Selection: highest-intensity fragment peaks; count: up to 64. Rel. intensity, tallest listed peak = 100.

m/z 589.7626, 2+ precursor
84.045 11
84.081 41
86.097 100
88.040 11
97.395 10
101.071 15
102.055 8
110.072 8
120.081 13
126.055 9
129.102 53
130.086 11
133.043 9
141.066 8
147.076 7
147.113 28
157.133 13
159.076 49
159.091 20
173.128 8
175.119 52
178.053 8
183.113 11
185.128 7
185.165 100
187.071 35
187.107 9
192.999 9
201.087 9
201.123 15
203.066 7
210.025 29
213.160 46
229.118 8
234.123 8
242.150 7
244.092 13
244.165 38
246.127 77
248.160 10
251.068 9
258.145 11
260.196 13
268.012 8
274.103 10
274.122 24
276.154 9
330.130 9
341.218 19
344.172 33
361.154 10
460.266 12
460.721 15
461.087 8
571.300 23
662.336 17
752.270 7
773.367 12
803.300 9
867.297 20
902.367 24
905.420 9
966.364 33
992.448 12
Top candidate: DASDQASDLEK
Probability: 98%
Other possibilities: none
Mods: none
Precursor mass error: +0.7 ppm
Share of listed intensity explained: 34%
Backbone bonds with an ion: 5 of 10
Observed mass: 1177.511 Da
Order taken from the database: D1-A2, D4-Q5, A6-L9
Identified fragments:
imm. E-H2O: 84.045
imm. K-NH3: 84.081
imm. L/I: 86.097
a1: 88.040
imm. Q: 101.071
imm. E: 102.055
y1-H2O: 129.102
y1-NH3: 130.086
y1: 147.113
a2: 159.076
b2: 187.071
y2-H2O: 258.145
b3: 274.103
y2: 276.154
y6: 662.336
y7-NH3: 773.367
y8: 905.420
y9: 992.448

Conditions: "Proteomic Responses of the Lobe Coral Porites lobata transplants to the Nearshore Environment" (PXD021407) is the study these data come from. Source organism: Porites lobata. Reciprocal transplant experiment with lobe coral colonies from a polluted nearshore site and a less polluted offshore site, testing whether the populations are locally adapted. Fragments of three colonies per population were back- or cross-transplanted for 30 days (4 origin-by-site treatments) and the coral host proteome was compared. Sample conditions: material: coral fragment; extract: host S9 post-mitochondrial protein fraction, tryptic digest. The protease here was trypsin. Mass spectrometer Q Exactive, fragmentation HCD.